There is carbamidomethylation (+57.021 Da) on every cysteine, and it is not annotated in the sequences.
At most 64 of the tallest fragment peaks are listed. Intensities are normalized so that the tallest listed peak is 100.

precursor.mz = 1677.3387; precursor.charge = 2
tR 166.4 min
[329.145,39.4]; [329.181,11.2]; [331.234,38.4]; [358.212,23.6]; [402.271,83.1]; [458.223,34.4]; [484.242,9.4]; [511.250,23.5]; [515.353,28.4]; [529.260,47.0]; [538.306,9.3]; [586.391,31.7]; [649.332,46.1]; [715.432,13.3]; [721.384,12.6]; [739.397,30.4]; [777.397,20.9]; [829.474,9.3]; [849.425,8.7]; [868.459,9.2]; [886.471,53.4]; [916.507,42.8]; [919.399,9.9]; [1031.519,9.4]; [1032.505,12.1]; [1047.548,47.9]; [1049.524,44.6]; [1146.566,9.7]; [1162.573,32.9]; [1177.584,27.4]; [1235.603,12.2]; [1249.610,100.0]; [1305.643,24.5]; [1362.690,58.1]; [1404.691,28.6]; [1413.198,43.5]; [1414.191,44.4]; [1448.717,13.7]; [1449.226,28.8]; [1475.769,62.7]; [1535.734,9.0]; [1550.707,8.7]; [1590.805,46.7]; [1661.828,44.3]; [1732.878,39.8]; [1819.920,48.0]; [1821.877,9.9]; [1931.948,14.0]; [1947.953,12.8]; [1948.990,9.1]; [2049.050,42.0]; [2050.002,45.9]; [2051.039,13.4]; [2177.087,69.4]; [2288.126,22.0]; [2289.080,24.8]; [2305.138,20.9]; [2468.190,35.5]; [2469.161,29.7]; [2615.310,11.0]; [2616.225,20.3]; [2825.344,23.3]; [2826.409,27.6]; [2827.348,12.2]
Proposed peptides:
1. SLQEAPLFYQGATQSAADLLSDMSNEALAIAK	confident
Mods: none
Formula: C146H233N37O51S
Calculated mass: 3352.6497 Da
Precursor mass error: +3.9 ppm
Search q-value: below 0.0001
Protein's organism: Nematostella vectensis
Fragment assignments: 329.145 [internal QEA], 329.181 [b3], 331.234 [y3], 358.212 [internal PLF], 402.271 [y4], 458.223 [b4], 511.250 [b5-H2O], 515.353 [y5], 529.260 [b5], 586.391 [y6], 649.332 [internal PLFYQ], 715.432 [y7], 721.384 [b7-H2O], 739.397 [b7], 829.474 [y8], 868.459 [b8-H2O], 886.471 [b8], 916.507 [y9], 1031.519 [b9-H2O], 1032.505 [b9-NH3], 1047.548 [y10], 1049.524 [b9], 1162.573 [y11], 1177.584 [b10], 1249.610 [y12], 1305.643 [b12], 1362.690 [y13], 1404.691 [y27-NH3++], 1413.198 [y27++], 1448.717 [y28++], 1449.226 [y28++ isotope], 1475.769 [y14], 1590.805 [y15], 1661.828 [y16], 1732.878 [y17], 1819.920 [y18], 1947.953 [y19], 2177.087 [y22], 2288.126 [y23-NH3], 2289.080 [b22-H2O], 2305.138 [y23], 2468.190 [y24]

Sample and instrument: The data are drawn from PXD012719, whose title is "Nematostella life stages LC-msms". The sample was obtained from Nematostella vectensis. Proteolysis was carried out with trypsin. Note that the data were acquired on Q Exactive with HCD fragmentation.